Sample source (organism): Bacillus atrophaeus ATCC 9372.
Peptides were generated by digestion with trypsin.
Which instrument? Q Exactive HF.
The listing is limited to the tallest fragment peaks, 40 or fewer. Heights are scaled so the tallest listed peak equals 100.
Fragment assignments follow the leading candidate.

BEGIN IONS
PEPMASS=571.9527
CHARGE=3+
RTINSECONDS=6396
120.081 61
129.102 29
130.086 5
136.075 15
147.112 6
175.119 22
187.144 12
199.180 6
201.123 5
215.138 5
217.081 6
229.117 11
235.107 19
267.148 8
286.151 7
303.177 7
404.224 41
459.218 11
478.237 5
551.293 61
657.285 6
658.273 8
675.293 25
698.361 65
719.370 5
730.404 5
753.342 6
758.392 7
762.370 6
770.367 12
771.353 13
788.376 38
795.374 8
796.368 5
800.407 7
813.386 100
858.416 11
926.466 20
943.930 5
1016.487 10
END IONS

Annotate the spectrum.
175.119: y1 +R, 303.177: y2 +Q, 404.224: y3 +T, 551.293: y4 +F, 698.361: y5 +F, 813.386: y6 +D, 926.466: y7 +L, 217.081: b2 +TD, 459.218: b4 +KN, 675.293: b6 +SE, 788.376: b7 +L, 1016.487: b9 +LD, 770.367: b13++, 286.151: y2-NH3, 267.148: y4-H2O++, 795.374: y6-H2O, 796.368: y6-NH3, 657.285: b6-H2O, 771.353: b7-NH3, 201.123: internal LD-CO, 229.117: internal LD, 120.081: imm(F)

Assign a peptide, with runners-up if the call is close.
TDKNSELLDFFTQR
Confidence in the match: 0.99
Other candidates: none in contention

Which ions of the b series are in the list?
b2, b4, b6, b7, b9 and b13.

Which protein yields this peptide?
Glycine--tRNA ligase beta subunit (glyS, A0ABM5LYU8), residues 509 to 522.

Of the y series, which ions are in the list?
y1, y2, y3, y4, y5, y6 and y7.